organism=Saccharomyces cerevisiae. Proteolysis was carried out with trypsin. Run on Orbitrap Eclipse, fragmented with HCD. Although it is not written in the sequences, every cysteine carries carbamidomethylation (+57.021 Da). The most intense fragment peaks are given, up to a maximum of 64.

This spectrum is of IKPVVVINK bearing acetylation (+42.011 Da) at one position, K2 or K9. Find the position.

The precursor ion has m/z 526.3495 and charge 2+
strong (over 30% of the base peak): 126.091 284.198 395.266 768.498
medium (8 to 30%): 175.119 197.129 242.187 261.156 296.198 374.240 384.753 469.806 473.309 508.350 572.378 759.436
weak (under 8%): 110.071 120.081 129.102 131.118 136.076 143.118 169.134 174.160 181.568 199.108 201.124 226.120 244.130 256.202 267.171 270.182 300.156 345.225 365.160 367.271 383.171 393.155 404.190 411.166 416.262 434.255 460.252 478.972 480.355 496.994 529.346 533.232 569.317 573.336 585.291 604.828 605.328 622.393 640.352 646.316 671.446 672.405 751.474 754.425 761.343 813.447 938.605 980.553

The modification sits at K2, so the peptide is IK[Acetyl]PVVVINK. With the modification on K2 there is a fit to b2 at 284.198, y3 at 374.240 and y7 at 768.498; with it on K9 there is not.

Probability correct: 99%
What each peak is: 261.16 y2, 374.24 y3, 473.31 y4, 572.38 y5, 671.45 y6, 768.50 y7, 384.75 y7^2, 938.61 y8, 469.81 y8^2, 284.20 b2, 129.10 y1-H2O, 244.13 y2-NH3, 751.47 y7-NH3, 267.17 b2-NH3, 256.20 a2, 169.13 internal PV-CO, 197.13 internal PV, 296.20 internal PVV, 395.27 internal PVVV, 508.35 internal PVVVI, 622.39 internal PVVVIN, 126.09 immonium K(ac)-NH3, 143.12 immonium K(ac)